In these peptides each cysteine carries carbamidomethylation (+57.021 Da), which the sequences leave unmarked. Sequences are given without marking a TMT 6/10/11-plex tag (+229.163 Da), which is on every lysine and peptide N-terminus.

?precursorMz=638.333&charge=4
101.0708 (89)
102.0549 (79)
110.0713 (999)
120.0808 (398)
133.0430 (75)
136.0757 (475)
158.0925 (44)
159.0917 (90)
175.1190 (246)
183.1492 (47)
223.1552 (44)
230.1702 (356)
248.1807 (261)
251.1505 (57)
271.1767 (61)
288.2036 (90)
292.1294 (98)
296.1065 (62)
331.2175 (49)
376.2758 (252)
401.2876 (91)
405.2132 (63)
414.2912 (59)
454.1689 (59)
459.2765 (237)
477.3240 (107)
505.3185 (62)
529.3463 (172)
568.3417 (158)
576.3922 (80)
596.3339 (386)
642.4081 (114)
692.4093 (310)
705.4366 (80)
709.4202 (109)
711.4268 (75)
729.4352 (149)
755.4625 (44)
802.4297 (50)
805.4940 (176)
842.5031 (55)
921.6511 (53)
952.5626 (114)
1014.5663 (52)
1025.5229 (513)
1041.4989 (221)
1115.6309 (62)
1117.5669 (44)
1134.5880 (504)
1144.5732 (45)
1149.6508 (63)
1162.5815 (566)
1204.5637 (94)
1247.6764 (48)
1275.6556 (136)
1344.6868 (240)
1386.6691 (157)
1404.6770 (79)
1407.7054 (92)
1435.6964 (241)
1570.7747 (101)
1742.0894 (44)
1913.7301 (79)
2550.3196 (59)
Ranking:
1. TQHLSNDHICYFLYQILR (0.99)
Calculated mass: 2549.3052 Da
From protein: Mitogen-activated protein kinase 1 (MAPK1, P28482)
Location: 118-135
Taxon: Homo sapiens
Neutral mass: 2549.303 Da
Stretches of unproven order: S5-D7
Labelled peaks: y(1) (175.1190); y(2) (288.2036); y(3) (401.2876); y(4) (529.3463); y(5) (692.4093); y(6) (805.4940); y(7) (952.5626); y(8) (1115.6309); b(1) (331.2175); b(2) (459.2765); b(3) (596.3339); b(4) (709.4202); b(7) (1025.5229); b(8) (1162.5815); b(9) (1275.6556); b(10) (1435.6964); y(1)-NH3 (158.0925); y(2)-NH3 (271.1767); b(8)-H2O (1144.5732); a(3) (568.3417); a(8) (1134.5880); a(9) (1247.6764); a(10) (1407.7054); precursor (2550.3196); internal HL-CO (223.1552); internal HL (251.1505); internal YQ (292.1294); internal LYQ (405.2132); internal SNDH (454.1689); imm(Q) (101.0708); imm(H) (110.0713); imm(F) (120.0808); imm(C(cam)) (133.0430); imm(Y) (136.0757); cleaved tag (230.1702)

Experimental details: Organism of origin: Homo sapiens. Conditions of this sample: material: esophageal biopsy; multiplexed: Barrett's esophagus, paired adjacent normal and non-Barrett's control biopsies. Protein digestion was performed with trypsin. Acquired on Q Exactive HF-X. Where isotope peaks gave a fragment's charge, it was converted to its singly charged m/z.